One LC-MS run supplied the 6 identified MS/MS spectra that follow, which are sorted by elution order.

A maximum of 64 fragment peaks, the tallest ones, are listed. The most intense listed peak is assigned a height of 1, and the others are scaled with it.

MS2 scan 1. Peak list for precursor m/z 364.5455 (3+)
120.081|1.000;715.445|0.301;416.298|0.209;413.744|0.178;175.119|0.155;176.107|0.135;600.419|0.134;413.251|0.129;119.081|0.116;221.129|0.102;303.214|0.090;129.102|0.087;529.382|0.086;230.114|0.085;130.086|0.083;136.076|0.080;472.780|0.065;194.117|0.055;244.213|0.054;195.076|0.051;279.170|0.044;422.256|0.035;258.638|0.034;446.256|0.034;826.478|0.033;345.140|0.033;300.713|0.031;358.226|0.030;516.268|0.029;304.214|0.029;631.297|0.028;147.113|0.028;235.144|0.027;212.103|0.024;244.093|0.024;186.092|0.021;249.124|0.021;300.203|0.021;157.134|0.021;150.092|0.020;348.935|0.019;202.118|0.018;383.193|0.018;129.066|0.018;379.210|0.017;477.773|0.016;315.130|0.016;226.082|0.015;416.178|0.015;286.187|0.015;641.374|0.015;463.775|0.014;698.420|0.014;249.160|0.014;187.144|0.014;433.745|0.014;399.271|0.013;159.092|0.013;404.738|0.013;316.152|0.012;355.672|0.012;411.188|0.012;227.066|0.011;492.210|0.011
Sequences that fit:
- FTQDAIIKR (prob. 99%)
Mods: none
Matched intensity: 70%
Bond coverage: 8 of 8
Fragment annotation: 175.119 y(1) | 303.214 y(2) | 416.298 y(3) | 529.382 y(4) | 600.419 y(5) | 300.713 y(5)²⁺ | 715.445 y(6) | 358.226 y(6)²⁺ | 422.256 y(7)²⁺ | 472.780 y(8)²⁺ | 249.124 b(2) | 492.210 b(4) | 286.187 y(2)-NH3 | 399.271 y(3)-NH3 | 698.420 y(6)-NH3 | 826.478 y(7)-NH3 | 413.251 y(7)-H2O²⁺ | 413.744 y(7)-NH3²⁺ | 463.775 y(8)-H2O²⁺ | 221.129 a(2) | 202.118 TQ-CO internal | 212.103 TQ-H2O internal | 230.114 TQ internal | 244.093 QD internal | 315.130 QDA internal | 345.140 TQD internal | 416.178 TQDA internal | 120.081 imm F

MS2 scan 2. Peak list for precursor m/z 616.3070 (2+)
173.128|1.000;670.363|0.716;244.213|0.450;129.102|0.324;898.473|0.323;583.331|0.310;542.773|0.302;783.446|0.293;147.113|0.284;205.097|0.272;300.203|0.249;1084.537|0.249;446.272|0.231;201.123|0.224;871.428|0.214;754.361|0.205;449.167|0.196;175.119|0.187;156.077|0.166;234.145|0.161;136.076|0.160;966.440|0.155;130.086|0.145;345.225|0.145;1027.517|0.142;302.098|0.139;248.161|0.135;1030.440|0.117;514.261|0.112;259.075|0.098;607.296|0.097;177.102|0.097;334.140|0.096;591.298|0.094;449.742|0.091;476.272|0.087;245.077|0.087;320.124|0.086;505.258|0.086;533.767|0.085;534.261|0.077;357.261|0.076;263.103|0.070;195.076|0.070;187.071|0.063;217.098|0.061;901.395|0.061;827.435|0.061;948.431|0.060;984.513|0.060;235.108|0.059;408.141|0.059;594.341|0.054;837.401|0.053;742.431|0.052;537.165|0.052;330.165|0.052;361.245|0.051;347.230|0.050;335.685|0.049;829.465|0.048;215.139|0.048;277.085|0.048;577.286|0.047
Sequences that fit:
- FGEDLSHTGIR (prob. 99%)
Mods: none
Matched intensity: 44%
Bond coverage: 9 of 10
Fragment annotation: 175.119 y(1) | 345.225 y(3) | 446.272 y(4) | 583.331 y(5) | 670.363 y(6) | 335.685 y(6)²⁺ | 783.446 y(7) | 898.473 y(8) | 449.742 y(8)²⁺ | 1027.517 y(9) | 514.261 y(9)²⁺ | 1084.537 y(10) | 542.773 y(10)²⁺ | 205.097 b(2) | 334.140 b(3) | 449.167 b(4) | 505.258 y(9)-H2O²⁺ | 533.767 y(10)-H2O²⁺ | 534.261 y(10)-NH3²⁺ | 177.102 a(2) | 607.296 prec-H2O²⁺ | 187.071 GE internal | 245.077 ED internal | 302.098 GED internal
Another precursor seems to contribute: SIEM(ox)YDEISK, charge 2, m/z 615.78; its peaks: 147.113 y(1) | 201.123 b(2) | 234.145 y(2) | 330.165 b(3) | 347.230 y(3) | 476.272 y(4) | 591.298 y(5) | 754.361 y(6) | 901.395 y(7) | 1030.440 y(8)

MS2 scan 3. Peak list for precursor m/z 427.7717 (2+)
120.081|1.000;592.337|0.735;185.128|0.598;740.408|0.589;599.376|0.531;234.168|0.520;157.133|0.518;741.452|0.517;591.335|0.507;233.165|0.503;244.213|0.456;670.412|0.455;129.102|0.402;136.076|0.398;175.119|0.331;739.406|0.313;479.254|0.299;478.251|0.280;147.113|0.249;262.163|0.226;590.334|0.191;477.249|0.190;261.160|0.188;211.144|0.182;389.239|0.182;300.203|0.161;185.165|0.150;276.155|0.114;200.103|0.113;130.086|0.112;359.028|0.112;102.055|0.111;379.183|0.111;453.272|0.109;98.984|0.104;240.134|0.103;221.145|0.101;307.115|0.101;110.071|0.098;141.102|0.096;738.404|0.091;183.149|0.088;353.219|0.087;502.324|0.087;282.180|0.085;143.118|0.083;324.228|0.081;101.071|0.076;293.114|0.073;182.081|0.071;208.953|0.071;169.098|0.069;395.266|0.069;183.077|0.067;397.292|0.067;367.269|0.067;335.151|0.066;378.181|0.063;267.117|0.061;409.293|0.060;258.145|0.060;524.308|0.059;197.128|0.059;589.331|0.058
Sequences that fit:
- IAAPLLEK (prob. 99%)
Mods: none
Matched intensity: 32%
Bond coverage: 7 of 7
Fragment annotation: 147.113 y(1) | 276.155 y(2) | 389.239 y(3) | 502.324 y(4) | 599.376 y(5) | 670.412 y(6) | 741.452 y(7) | 185.128 b(2) | 353.219 b(4) | 129.102 y(1)-H2O | 130.086 y(1)-NH3 | 258.145 y(2)-H2O | 157.133 a(2) | 240.134 AAP internal | 282.180 APL internal | 324.228 PLL internal | 395.266 APLL internal | 453.272 PLLE internal | 102.055 imm E

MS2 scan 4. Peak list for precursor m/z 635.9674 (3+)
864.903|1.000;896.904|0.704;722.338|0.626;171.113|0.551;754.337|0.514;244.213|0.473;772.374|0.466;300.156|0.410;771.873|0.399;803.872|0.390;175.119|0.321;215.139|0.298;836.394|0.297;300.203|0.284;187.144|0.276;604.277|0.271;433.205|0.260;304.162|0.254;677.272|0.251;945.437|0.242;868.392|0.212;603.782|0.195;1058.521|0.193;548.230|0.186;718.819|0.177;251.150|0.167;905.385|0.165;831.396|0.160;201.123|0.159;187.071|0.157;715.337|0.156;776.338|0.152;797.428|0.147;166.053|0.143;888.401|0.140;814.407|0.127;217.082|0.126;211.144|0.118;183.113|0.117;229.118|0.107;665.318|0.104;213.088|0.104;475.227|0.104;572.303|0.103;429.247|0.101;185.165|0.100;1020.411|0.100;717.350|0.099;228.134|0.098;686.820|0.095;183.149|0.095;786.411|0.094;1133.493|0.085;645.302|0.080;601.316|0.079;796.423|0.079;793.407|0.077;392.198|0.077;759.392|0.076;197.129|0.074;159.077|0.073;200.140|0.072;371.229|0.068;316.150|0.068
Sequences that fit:
- LGEVAM(ox)RLDEVEDEER (prob. 99%)
Mods: oxidation on M6
Matched intensity: 57%
Bond coverage: 15 of 15
Fragment annotation: 175.119 y(1) | 304.162 y(2) | 433.205 y(3) | 548.230 y(4) | 677.272 y(5) | 776.338 y(6) | 905.385 y(7) | 1020.411 y(8) | 1133.493 y(9) | 645.302 y(10)²⁺ | 718.819 y(11)²⁺ | 754.337 y(12)²⁺ | 803.872 y(13)²⁺ | 868.392 y(14)²⁺ | 896.904 y(15)²⁺ | 171.113 b(2) | 300.156 b(3) | 686.820 y(11)-CH4SO²⁺ | 722.338 y(12)-CH4SO²⁺ | 771.873 y(13)-CH4SO²⁺ | 836.394 y(14)-CH4SO²⁺ | 864.903 y(15)-CH4SO²⁺ | 772.374 y(13)-CH4SO²⁺ iso1

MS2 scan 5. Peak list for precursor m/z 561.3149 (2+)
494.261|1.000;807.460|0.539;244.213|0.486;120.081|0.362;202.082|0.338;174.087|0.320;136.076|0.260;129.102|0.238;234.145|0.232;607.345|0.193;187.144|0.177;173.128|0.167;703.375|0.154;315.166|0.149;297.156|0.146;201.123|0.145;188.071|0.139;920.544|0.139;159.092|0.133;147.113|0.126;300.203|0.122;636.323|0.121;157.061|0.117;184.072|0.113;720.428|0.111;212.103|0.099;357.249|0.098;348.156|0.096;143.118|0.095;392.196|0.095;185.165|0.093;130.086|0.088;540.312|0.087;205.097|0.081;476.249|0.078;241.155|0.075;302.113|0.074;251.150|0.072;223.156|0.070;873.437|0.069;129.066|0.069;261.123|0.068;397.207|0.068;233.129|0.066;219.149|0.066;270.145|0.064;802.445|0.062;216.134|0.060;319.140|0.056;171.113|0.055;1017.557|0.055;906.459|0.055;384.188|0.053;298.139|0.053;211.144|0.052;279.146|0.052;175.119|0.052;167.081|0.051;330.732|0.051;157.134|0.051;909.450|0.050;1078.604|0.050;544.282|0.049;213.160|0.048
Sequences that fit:
- NSISLLPYSK (prob. 99%)
Mods: none
Matched intensity: 57%
Bond coverage: 8 of 9
Fragment annotation: 147.113 y(1) | 234.145 y(2) | 397.207 y(3) | 494.261 y(4) | 607.345 y(5) | 720.428 y(6) | 807.460 y(7) | 920.544 y(8) | 202.082 b(2) | 315.166 b(3) | 129.102 y(1)-H2O | 130.086 y(1)-NH3 | 216.134 y(2)-H2O | 476.249 y(4)-H2O | 184.072 b(2)-H2O | 297.156 b(3)-H2O | 298.139 b(3)-NH3 | 384.188 b(4)-H2O | 174.087 a(2) | 173.128 SI-CO internal | 201.123 SI internal | 211.144 LP internal | 233.129 PY-CO internal | 261.123 PY internal | 348.156 PYS internal | 136.076 imm Y

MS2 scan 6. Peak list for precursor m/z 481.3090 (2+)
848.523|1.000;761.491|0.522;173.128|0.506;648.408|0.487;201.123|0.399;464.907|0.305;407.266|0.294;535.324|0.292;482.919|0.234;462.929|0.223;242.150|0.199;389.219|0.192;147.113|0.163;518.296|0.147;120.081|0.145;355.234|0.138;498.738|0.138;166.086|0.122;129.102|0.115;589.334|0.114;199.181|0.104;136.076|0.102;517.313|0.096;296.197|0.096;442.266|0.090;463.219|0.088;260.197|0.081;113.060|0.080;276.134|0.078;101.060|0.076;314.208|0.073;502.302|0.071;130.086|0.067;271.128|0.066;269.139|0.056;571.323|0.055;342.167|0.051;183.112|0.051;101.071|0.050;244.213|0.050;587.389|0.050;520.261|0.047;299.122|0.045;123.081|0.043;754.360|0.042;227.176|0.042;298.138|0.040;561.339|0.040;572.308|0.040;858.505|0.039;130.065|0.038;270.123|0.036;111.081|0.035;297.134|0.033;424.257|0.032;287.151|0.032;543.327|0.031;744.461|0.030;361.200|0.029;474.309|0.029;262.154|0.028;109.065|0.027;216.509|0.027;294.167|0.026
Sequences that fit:
- ISIIQFLK (prob. 99%)
Mods: none
Matched intensity: 68%
Bond coverage: 7 of 7
Fragment annotation: 147.113 y(1) | 260.197 y(2) | 407.266 y(3) | 535.324 y(4) | 648.408 y(5) | 761.491 y(6) | 848.523 y(7) | 201.123 b(2) | 314.208 b(3) | 129.102 y(1)-H2O | 130.086 y(1)-NH3 | 517.313 y(4)-H2O | 518.296 y(4)-NH3 | 744.461 y(6)-NH3 | 183.112 b(2)-H2O | 296.197 b(3)-H2O | 173.128 a(2) | 199.181 II-CO internal | 227.176 II internal | 242.150 IQ internal | 276.134 QF internal | 355.234 IIQ internal | 389.219 IQF internal | 442.266 SIIQ internal | 502.302 IIQF internal | 101.071 imm Q | 120.081 imm F

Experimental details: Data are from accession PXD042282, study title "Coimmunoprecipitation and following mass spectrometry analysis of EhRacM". The biological material was derived from Entamoeba histolytica HM-1:IMSS. Recorded for this sample: strain: HM-1:IMSS; material: trophozoites; genotype: HA-EhRacM overexpression; treatment: DSP crosslinking; medium: BIS medium; extract: anti-HA co-immunoprecipitation eluate. Cleavage enzyme: trypsin. Instrument of acquisition: Orbitrap Fusion Lumos.